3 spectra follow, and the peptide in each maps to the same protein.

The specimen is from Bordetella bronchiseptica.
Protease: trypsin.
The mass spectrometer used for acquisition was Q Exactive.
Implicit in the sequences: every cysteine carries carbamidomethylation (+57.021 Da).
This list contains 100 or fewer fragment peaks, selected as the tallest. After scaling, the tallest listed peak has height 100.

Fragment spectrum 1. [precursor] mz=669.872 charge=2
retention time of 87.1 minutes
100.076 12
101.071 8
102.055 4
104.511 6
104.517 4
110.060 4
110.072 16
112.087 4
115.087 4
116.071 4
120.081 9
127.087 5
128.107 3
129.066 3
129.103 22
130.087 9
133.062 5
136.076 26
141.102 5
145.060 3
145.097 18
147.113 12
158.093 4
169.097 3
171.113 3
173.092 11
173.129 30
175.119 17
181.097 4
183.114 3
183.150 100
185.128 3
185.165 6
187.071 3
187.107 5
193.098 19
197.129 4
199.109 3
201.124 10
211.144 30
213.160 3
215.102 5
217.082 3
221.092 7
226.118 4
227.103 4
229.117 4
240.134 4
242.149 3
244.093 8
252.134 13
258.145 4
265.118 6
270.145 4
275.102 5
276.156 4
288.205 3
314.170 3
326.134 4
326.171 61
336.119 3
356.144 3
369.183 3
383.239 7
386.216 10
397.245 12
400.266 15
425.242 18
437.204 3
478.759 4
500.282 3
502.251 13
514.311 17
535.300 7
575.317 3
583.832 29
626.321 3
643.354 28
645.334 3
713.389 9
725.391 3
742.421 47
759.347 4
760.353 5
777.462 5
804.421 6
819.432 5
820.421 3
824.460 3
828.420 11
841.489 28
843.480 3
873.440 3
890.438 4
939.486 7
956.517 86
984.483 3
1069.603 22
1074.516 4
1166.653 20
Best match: ATPIDVVENPRK, probability 99%
Assignments:
147.113 y1 +K
400.266 y3 +PR
514.311 y4 +N
643.354 y5 +E
742.421 y6 +V
841.489 y7 +V
956.517 y8 +D
478.759 y8++
1069.603 y9 +I
535.300 y9++
1166.653 y10 +P
583.832 y10++
173.092 b2 +AT
270.145 b3 +P
939.486 b9
129.103 y1-H2O
130.087 y1-NH3
383.239 y3-NH3
626.321 y5-NH3
725.391 y6-NH3
824.460 y7-NH3
575.317 y10-NH3++
252.134 b3-H2O
145.097 a2
242.149 a3
314.170 int DVV
326.171 int PID
425.242 int PIDV
102.055 imm E
112.087 imm R-NH3

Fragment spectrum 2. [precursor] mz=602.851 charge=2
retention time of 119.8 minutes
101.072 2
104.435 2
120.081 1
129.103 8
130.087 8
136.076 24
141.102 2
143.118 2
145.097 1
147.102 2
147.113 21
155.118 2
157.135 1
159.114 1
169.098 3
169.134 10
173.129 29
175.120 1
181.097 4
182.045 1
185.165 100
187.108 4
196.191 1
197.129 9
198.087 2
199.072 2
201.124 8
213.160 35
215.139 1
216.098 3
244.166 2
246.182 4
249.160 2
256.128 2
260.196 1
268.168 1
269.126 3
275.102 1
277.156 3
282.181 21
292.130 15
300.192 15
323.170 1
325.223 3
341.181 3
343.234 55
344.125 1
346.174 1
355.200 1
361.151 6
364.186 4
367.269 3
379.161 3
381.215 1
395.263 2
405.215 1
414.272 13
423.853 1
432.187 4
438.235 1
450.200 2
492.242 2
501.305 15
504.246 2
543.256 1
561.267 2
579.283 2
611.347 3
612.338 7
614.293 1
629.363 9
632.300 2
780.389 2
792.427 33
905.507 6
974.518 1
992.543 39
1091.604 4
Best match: LVSIYQSAPVK, probability 99%
Assignments:
147.113 y1 +K
246.182 y2 +V
343.234 y3 +P
414.272 y4 +A
501.305 y5 +S
629.363 y6 +Q
792.427 y7 +Y
905.507 y8 +I
992.543 y9 +S
1091.604 y10 +V
213.160 b2 +LV
300.192 b3 +S
129.103 y1-H2O
130.087 y1-NH3
325.223 y3-H2O
611.347 y6-H2O
612.338 y6-NH3
282.181 b3-H2O
395.263 b4-H2O
185.165 a2
141.102 int AP-CO
159.114 int VS-CO
169.098 int AP
169.134 int PV-CO
173.129 int SI-CO
187.108 int VS
197.129 int PV
198.087 int QS-H2O
201.124 int SI
216.098 int QS
249.160 int IY-CO
256.128 int SAP
268.168 int APV
277.156 int IY
292.130 int YQ
346.174 int SIY-H2O
355.200 int SAPV
361.151 int YQS-H2O
364.186 int SIY
379.161 int YQS
405.215 int IYQ
450.200 int YQSA
101.072 imm Q
136.076 imm Y

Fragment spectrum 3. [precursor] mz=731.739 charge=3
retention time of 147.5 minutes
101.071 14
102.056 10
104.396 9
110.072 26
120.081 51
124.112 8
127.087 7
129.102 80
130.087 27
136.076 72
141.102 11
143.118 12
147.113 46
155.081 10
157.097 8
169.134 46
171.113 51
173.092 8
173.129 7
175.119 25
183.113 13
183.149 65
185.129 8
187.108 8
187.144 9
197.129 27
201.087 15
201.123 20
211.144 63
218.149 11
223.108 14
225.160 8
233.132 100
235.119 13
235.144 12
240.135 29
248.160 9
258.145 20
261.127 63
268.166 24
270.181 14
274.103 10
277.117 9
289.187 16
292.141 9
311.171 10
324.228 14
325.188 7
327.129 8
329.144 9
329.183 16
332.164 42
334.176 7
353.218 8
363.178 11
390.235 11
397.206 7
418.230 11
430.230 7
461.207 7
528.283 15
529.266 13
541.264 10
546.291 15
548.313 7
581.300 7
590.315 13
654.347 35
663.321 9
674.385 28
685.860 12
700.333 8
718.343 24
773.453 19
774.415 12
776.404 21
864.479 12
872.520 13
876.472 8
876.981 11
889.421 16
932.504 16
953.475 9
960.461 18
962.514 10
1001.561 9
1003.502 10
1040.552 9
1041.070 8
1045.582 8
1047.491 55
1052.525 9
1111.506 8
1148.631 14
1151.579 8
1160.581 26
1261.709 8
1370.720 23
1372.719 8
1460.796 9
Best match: IGVTAGPHAQIFEVVKQEAAK, probability 99%
Assignments:
147.113 y1 +K
218.149 y2 +A
289.187 y3 +A
418.230 y4 +E
546.291 y5 +Q
674.385 y6 +K
773.453 y7 +V
872.520 y8 +V
1001.561 y9 +E
1148.631 y10 +F
1261.709 y11 +I
1460.796 y13 +AQ
876.472 y16++ +GPH
962.514 y18++ +TA
1040.552 y20++ +GV
171.113 b2 +IG
270.181 b3 +V
932.504 b10
1045.582 b11 +I
129.102 y1-H2O
130.087 y1-NH3
201.123 y2-NH3
528.283 y5-H2O
529.266 y5-NH3
329.183 y6-NH3++
353.218 b4-H2O
143.118 a2
240.135 int GVT-H2O
258.145 int GVT
292.141 int GPH
329.144 int QEA
363.178 int AGPH
101.071 imm Q
102.056 imm E
110.072 imm H
120.081 imm F
876.981 y16++ isotope

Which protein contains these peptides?
Lipoprotein (L490_3984, A0ABR4RAB7).

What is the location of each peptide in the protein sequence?
IGVTAGPHAQIFEVVKQEAAK (32-52), ATPIDVVENPRK (161-172), LVSIYQSAPVK (240-250).

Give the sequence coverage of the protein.
44 of 265 residues; coverage 17%.